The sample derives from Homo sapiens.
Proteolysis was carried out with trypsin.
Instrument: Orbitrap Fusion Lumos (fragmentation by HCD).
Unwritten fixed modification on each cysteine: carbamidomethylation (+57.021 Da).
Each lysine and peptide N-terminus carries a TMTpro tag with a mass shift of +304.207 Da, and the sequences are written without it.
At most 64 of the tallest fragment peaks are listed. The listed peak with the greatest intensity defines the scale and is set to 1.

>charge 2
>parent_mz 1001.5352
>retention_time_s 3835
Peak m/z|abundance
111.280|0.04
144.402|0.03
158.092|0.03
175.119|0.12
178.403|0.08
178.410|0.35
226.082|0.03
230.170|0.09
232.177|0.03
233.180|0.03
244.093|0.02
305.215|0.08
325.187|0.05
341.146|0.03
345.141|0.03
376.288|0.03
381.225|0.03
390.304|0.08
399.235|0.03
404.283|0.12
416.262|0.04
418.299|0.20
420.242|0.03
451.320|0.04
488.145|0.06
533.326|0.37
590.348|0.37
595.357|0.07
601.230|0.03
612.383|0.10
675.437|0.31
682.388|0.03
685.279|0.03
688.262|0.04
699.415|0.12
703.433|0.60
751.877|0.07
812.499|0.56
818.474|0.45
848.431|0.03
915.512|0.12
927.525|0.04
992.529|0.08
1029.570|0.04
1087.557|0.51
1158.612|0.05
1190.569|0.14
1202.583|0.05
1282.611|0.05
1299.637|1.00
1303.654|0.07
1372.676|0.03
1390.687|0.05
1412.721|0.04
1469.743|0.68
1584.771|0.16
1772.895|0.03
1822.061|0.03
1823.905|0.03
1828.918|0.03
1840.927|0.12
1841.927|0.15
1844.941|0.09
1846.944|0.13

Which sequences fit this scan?
1. LDGIPDCDISPVQIR 99%

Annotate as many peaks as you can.
- 1299.637: y11
- 1469.743: y13
- 703.433: b4
- 812.499: y7
- 1087.557: y9
- 590.348: b3
- 533.326: b2
- 675.437: a4
- 418.299: b1
- 1584.771: y14
- 1190.569: b8
- 175.119: y1
- 699.415: y6
- 915.512: b6
- 612.383: y5
- 992.529: precursor-H2O²⁺
- 390.304: a1
- 305.215: cleaved tag
- 1303.654: b9
- 595.357: y5-NH3
- 488.145: int. PDCD
- 1390.687: b10
- 325.187: int. PVQ
- 1202.583: y10
- 1282.611: y11-NH3
- 416.262: y3
- 688.262: int. PDCDIS
- 1412.721: y12
- 927.525: y8
- 399.235: y3-NH3
- 601.230: int. PDCDI
- 1372.676: b10-H2O
- 682.388: y6-NH3
- 158.092: y1-NH3

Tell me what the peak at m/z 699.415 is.
m/z 699.415: y6, the last 6 residues (SPVQIR), charge 1+.

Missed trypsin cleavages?
None were missed.

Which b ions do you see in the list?
b1, b2, b3, b4, b6, b8, b9 and b10.